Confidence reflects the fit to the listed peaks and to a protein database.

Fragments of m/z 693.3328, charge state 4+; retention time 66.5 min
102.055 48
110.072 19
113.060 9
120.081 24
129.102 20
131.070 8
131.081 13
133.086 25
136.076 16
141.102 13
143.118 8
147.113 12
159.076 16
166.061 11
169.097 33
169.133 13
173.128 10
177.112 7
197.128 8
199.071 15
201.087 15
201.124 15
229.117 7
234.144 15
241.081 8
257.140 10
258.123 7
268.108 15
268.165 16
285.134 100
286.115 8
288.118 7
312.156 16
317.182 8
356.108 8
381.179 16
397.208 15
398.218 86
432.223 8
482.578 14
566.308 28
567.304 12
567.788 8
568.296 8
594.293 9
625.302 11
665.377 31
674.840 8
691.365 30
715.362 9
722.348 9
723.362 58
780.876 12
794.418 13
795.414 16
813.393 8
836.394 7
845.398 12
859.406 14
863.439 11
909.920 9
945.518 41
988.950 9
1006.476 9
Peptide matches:
1) FHIPAVESAEEDPVDKFHQNVM(ox)SK | 99%
Mods: oxidation on M22; Calculated monoisotopic mass: 2769.3068 Da; Error: -1.7 ppm; Bonds covered: 19 of 23; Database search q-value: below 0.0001; Order not shown by the fragments: F1-H2, P4-A5, S8-A9, N20-V21
Peaks accounted for:
- 102.055: immonium E
- 110.072: immonium H
- 120.081: immonium F
- 129.102: y1-H2O+
- 131.081: SA-CO internal
- 141.102: PA-CO internal
- 147.113: y1+
- 159.076: SA internal
- 169.097: PA internal
- 169.133: PV-CO internal
- 197.128: PV internal
- 201.087: AE internal
- 201.124: VE-CO internal
- 229.117: VE internal
- 234.144: y2+
- 257.140: a2+
- 268.165: PAV internal
- 285.134: b2+
- 288.118: ESA internal
- 312.156: DPV internal
- 317.182: y3-CH4SO+
- 381.179: y3+
- 397.208: PAVE internal
- 398.218: b3+
- 432.223: b8-H2O++
- 482.578: y12+++
- 566.308: b5+
- 567.788: y9++
- 594.293: y5+
- 625.302: y10++
- 665.377: b6+
- 674.840: y11++
- 691.365: y12-CH4SO++
- 722.348: y6+
- 723.362: y12++
- 780.876: y13++
- 794.418: b7+
- 795.414: y7-CH4SO+
- 813.393: y14-CH4SO++
- 836.394: y14-H2O++
- 845.398: y14++
- 859.406: y7+
- 863.439: b8-H2O+
- 909.920: y15++
- 988.950: y17++
- 1006.476: y8+

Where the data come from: Organism(s): Drosophila melanogaster. Enzymatic digestion was performed using trypsin. Instrument: Q Exactive, HCD.